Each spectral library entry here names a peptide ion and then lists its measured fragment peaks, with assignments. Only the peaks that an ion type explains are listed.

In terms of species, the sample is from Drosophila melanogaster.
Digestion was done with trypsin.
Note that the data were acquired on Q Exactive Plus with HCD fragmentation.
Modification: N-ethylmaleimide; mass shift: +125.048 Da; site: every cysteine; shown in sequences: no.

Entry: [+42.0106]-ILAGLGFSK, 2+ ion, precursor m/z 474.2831
84.081 54 immonium K-NH3
86.097 986 immonium L/I
120.081 98 immonium F
128.107 999 a1
129.102 90 y1-H2O
147.113 48 y1
157.134 43 int LA-CO
185.129 33 int LA
228.135 35 int GLG
234.145 83 y2
241.191 561 a2
251.176 47 b2-H2O
269.186 162 b2
381.214 54 y3
438.235 93 y4
608.340 208 y6
679.378 717 y7
792.462 172 y8
Conf.: highly likely

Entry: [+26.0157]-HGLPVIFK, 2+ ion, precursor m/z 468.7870
70.066 204 immonium P
72.082 202 immonium V
84.081 290 immonium K-NH3
86.097 926 immonium L/I
110.072 261 immonium H
120.081 999 immonium F
129.102 560 y1-H2O
130.087 359 y1-NH3
136.087 273 a1
147.113 787 y1
164.082 172 b1
197.129 67 int PV
216.123 51 b4++
221.103 130 b2
276.171 97 y2-H2O
294.181 635 y2
306.193 189 a3
310.214 53 int LPV
334.188 544 b3
407.266 76 y3
502.314 127 a5
530.309 696 b5
603.386 121 y5
615.399 229 a6
643.393 763 b6
762.468 68 a7
773.492 90 y7
790.458 133 b7
Conf.: highly likely